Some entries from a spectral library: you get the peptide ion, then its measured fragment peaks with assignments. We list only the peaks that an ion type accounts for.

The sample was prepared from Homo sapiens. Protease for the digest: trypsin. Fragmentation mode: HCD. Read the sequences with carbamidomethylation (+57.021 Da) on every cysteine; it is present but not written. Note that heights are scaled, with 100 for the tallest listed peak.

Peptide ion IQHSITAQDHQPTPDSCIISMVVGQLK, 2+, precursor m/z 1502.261
110.071 87 immonium H
129.102 37 y1-18
147.113 25 y1
186.087 45 GQ internal
207.088 24 HS-18 internal
225.098 48 HS internal
260.197 44 y2
266.125 25 QH internal
285.156 53 VGQ internal
318.148 20 SMV internal
370.245 24 y3-18
371.229 29 y3-17
379.209 87 b3
381.153 38 QDH internal
448.231 46 b4-18
466.241 80 b4
544.345 100 y5
561.315 51 b5-18
573.234 32 PDSCI internal
579.325 37 b5
643.415 51 y6
662.362 31 b6-18
680.372 29 b6
686.317 30 PDSCII internal
733.400 29 b7-18
751.413 24 b7
774.458 25 y7
861.488 66 y8
879.470 32 b8
994.496 52 b9
1131.553 58 b10
1259.612 77 b11
ID confidence: very high, 98%

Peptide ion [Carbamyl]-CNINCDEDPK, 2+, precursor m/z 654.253
102.055 3 immonium E
129.102 19 y1-18
130.086 7 y1-17
133.043 38 immonium C(cam)
147.113 16 y1
176.049 25 a1
204.044 40 b1
226.155 11 y2-18
244.166 100 y2
275.081 22 NC internal
276.066 4 CD internal
301.060 8 b2-17
318.087 25 b2
359.192 4 y3
390.107 7 NCD internal
431.171 3 b3
470.224 4 y4-18
488.235 6 y4
520.134 10 CDED internal
603.263 3 y5
763.292 8 y6
860.308 4 y7-17
877.337 29 y7
1104.460 7 y9
ID confidence: very high, 99%